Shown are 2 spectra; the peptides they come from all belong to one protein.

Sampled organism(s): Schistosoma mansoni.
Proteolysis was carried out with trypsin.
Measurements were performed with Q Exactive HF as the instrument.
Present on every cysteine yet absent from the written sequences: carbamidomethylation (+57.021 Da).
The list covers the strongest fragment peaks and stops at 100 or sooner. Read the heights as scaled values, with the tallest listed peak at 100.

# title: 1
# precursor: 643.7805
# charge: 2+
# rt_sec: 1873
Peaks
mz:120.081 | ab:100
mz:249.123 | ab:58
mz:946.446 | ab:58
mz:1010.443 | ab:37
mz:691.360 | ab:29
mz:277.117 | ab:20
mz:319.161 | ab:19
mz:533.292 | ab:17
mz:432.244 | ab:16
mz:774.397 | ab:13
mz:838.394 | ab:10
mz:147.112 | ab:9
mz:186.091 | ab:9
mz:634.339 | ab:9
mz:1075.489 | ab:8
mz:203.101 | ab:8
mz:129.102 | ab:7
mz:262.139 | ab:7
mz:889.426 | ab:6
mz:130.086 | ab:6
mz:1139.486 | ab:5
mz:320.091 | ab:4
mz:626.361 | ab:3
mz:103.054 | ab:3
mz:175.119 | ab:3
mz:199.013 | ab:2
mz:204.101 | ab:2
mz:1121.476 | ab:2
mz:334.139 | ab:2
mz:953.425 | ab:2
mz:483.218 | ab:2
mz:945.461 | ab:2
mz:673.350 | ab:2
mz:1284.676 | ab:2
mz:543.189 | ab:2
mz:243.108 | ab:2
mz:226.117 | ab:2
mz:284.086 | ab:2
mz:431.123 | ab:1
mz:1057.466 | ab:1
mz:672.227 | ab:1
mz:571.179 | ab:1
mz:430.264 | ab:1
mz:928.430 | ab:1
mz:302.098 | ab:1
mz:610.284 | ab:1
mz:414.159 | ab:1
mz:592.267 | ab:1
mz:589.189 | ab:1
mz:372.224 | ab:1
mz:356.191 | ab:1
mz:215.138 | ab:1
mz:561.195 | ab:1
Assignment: FEGN(deam)M(ox)GTTLGDK - near certain, 99%
Peak assignments: 120.081 = immonium F, 129.102 = y1-18, 130.086 = y1-17, 147.112 = y1, 203.101 = TT internal, 215.138 = TL internal, 249.123 = a2, 262.139 = y2, 277.117 = b2, 284.086 = EGN(deam)-18 internal, 302.098 = EGN(deam) internal, 319.161 = y3, 320.091 = GN(deam)M(ox) internal, 334.139 = b3, 432.244 = y4, 533.292 = y5, 634.339 = y6, 673.350 = y7-18, 691.360 = y7, 774.397 = y8-64, 838.394 = y8, 889.426 = y9-64, 946.446 = y10-64, 953.425 = y9, 1010.443 = y10, 1075.489 = y11-64, 1121.476 = y11-18, 1139.486 = y11

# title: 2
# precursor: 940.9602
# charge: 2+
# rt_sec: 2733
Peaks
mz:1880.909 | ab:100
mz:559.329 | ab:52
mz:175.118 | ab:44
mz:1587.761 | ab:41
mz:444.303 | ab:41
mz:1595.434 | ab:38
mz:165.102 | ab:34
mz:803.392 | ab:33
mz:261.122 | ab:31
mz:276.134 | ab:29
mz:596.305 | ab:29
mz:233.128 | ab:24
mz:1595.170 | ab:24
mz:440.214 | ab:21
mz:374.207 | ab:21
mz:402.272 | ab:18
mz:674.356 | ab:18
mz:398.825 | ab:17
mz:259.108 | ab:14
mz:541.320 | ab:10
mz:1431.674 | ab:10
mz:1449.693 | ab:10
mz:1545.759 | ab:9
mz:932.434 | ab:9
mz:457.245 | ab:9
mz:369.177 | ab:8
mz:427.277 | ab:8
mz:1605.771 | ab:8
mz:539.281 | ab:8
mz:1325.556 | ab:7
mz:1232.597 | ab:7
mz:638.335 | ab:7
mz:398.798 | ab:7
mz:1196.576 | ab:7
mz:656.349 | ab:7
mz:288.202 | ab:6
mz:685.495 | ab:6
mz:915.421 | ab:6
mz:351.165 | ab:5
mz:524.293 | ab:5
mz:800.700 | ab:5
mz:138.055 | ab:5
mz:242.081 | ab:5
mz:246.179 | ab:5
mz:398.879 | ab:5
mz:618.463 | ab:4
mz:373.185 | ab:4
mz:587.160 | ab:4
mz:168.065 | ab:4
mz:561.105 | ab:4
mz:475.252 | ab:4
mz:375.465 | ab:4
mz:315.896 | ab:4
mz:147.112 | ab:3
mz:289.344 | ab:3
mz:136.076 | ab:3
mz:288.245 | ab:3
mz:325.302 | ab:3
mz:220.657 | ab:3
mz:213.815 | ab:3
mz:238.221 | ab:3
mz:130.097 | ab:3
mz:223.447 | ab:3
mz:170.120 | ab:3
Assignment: FQPYLTEAQEN(deam)DLRR - very likely, 95%
Peak assignments: 136.076 = immonium Y, 175.118 = y1, 259.108 = b2-17, 276.134 = b2, 373.185 = b3, 374.207 = PYL internal, 427.277 = y3-17, 444.303 = y3, 475.252 = PYLT internal, 541.320 = y4-18, 559.329 = y4, 656.349 = y5-18, 674.356 = y5, 803.392 = y6, 932.434 = p-17^2, 1232.597 = y10, 1587.761 = y13-18, 1605.771 = y13, 1880.909 = p

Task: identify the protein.
Fructose-bisphosphate aldolase (P53442).

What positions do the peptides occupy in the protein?
FQPYLTEAQENDLRR (4-18), FEGNMGTTLGDK (343-354).

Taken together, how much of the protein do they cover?
The coverage comes to 27 of 363 residues, or 7%.